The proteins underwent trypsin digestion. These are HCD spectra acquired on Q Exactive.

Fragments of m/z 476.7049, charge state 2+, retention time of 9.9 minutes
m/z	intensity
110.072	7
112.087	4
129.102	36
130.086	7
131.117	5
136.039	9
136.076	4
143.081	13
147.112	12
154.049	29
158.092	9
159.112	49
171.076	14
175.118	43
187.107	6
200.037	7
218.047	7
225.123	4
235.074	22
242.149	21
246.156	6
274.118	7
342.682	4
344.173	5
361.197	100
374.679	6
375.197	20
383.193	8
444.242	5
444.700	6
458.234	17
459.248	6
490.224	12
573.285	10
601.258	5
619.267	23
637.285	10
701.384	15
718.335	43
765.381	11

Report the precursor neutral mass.
First m/z − 1.00728, then × 2: 951.395 Da.

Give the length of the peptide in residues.
Peptide length = 8 residues.

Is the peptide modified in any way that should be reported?
Yes, modified as follows: oxidation on M2.

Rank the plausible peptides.
SM[+15.9949]VEDAER
Confidence: near certain
Close rivals: nothing close

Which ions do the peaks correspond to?
175.118	y(1)
375.197	y(3)
490.224	y(4)
619.267	y(5)
718.335	y(6)
235.074	b(2)
158.092	y(1)-17
601.258	y(5)-18
171.076	b(2)-64
112.087	immonium R-17

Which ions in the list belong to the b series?
b2.